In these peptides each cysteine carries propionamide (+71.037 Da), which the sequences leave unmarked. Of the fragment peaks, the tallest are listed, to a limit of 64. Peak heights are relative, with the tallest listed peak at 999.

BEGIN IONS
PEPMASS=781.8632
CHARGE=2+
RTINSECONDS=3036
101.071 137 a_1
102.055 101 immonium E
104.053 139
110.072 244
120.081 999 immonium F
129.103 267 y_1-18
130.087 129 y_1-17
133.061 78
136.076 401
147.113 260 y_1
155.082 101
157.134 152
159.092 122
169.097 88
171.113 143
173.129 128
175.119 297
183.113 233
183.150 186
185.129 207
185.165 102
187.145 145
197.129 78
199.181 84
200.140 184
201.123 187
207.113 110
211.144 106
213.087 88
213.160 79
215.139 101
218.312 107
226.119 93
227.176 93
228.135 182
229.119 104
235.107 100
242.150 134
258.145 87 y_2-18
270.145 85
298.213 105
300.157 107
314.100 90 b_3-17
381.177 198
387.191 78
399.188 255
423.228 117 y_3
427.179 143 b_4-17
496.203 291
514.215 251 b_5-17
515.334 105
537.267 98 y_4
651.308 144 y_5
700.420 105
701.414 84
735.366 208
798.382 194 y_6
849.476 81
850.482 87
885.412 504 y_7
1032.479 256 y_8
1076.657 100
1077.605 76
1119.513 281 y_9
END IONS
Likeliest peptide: QDSLSFSFNNFEK (99%)
Modified residues: none; Molecular formula: C70H99N17O24; Mass error: +4.5 ppm; Specificity: one end was not made by the enzyme; Order not fixed by the main ion series: Q1-L4, F11-E12

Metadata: Proteins were subjected to digestion with trypsin. Instrument | Q Exactive.